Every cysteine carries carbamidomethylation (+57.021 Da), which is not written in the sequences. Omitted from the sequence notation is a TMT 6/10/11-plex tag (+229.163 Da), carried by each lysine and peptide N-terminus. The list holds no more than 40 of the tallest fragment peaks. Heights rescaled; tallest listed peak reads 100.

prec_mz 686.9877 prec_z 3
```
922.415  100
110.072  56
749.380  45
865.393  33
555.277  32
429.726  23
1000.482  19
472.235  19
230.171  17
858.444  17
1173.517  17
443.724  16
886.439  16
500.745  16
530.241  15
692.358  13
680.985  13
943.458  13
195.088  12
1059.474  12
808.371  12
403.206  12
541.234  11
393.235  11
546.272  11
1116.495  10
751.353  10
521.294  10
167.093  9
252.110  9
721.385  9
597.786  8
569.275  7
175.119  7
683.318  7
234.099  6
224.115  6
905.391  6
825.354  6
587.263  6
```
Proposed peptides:
  YQGGGGHGGHGGGGYQGGGGR - 99%
Modified residues: only the fixed ones
Chemical formula: C82[13C]4H124N31[15N]O28
Monoisotopic mass: 2057.9367 Da
Precursor error: +2.2 ppm
Cleavages seen: 14 of 20
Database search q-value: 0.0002
Observed mass: 2057.941 Da
Order not fixed by the main ion series: Y15-Q16
Peak assignments:
110.072: imm. H
167.093: internal GH-CO
175.119: y(1)
195.088: internal GH
230.171: intact tag
252.110: internal GGH
393.235: b(1)
403.206: y(5)
443.724: b(7)++
472.235: b(8)++
500.745: b(9)++
521.294: b(2)
530.241: y(12)++
569.275: b(10)++
587.263: y(14)++
597.786: b(11)++
680.985: prec-H2O+++
683.318: b(14)++
692.358: b(5)
721.385: a(6)
749.380: b(6)
751.353: y(8)
808.371: y(9)
825.354: y(20)-NH3++
858.444: a(7)
865.393: y(10)
886.439: b(7)
905.391: y(11)-NH3
922.415: y(11)
943.458: b(8)
1000.482: b(9)
1059.474: y(12)
1116.495: y(13)
1173.517: y(14)

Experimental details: Sample: Arabidopsis thaliana. Recorded for this sample: strain: Col-4; material: seedlings; genotype: wild type; medium: half-strength Murashige and Skoog, 1% sucrose, agar; fraction: 5. Enzyme: trypsin. Instrument used: Orbitrap Fusion Lumos. Fragmentation used: HCD.